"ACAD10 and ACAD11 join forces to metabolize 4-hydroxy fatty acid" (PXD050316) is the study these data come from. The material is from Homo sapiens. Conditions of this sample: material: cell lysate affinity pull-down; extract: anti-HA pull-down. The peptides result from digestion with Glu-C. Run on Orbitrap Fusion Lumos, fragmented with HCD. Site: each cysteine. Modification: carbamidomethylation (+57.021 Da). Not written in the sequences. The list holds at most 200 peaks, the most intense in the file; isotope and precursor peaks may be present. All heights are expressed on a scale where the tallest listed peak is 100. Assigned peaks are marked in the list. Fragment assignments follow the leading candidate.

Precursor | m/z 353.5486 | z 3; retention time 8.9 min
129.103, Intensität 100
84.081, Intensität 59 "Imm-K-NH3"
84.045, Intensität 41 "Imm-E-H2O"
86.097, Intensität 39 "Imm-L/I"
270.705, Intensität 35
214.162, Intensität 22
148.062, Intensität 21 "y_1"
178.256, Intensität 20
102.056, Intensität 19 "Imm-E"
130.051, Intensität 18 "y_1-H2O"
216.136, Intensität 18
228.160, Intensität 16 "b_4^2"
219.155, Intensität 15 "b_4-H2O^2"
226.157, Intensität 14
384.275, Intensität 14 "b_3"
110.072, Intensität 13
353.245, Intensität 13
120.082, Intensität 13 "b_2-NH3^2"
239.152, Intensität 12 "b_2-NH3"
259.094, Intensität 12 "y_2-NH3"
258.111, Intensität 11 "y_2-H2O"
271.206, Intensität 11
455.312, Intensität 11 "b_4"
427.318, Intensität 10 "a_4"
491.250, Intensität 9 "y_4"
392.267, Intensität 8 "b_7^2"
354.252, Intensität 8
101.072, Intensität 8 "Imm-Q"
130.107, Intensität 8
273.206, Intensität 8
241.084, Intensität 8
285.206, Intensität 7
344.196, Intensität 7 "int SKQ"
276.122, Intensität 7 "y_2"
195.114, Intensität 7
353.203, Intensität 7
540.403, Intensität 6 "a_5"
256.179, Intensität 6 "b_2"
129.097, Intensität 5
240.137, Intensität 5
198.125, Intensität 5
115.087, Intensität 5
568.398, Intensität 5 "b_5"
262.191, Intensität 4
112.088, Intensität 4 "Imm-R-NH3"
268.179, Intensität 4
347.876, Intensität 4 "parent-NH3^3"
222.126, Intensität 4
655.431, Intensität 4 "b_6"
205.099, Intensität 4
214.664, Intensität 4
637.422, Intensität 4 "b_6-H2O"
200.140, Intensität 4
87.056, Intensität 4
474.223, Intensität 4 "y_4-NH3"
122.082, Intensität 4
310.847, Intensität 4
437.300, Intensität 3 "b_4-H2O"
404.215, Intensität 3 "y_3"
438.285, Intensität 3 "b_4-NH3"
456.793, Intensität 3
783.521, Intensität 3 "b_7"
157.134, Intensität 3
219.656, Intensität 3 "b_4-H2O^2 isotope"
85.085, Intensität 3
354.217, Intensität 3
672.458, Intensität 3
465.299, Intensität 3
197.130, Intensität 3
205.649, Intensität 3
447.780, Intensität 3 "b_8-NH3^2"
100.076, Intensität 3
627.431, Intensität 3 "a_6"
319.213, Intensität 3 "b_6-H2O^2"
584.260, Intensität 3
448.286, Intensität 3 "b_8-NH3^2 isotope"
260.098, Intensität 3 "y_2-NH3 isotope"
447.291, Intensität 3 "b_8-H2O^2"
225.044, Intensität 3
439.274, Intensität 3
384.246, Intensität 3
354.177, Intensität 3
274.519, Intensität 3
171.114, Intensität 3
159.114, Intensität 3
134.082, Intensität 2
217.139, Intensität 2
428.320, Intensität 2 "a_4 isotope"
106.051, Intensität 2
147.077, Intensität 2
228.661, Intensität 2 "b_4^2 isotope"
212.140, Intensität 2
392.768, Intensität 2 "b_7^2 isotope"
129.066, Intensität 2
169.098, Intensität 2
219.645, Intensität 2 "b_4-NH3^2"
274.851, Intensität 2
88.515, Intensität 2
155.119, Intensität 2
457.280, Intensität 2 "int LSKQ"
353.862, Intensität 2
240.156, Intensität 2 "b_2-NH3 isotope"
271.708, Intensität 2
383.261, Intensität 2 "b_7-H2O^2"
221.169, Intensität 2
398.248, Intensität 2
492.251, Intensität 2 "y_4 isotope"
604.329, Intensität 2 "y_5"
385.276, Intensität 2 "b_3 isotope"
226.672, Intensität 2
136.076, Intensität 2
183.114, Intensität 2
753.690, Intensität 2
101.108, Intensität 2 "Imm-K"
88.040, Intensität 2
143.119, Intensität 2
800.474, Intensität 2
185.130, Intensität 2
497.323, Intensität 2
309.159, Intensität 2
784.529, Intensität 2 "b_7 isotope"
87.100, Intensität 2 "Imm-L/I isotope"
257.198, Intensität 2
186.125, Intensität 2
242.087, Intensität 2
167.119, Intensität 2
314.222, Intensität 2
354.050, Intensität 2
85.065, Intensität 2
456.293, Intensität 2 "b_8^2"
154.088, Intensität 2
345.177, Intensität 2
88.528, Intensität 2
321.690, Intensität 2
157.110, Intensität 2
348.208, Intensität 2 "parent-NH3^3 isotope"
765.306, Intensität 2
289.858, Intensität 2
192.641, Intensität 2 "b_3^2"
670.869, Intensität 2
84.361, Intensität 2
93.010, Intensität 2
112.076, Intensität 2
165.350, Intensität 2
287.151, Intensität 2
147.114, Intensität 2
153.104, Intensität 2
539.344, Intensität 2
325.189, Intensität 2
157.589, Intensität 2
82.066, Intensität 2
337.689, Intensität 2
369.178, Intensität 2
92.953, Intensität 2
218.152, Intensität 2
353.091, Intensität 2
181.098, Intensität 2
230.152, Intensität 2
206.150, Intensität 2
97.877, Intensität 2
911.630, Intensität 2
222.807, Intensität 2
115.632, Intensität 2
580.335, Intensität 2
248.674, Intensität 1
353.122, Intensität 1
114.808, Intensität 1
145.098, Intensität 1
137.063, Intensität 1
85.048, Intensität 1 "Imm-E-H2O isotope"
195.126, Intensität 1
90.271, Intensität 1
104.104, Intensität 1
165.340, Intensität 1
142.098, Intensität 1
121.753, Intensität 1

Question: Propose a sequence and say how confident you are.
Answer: VRKALSKQE - 99%

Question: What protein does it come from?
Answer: Heterogeneous nuclear ribonucleoprotein A1 (HNRNPA1, P09651), residues 177 to 185 (shared; other genes: 1).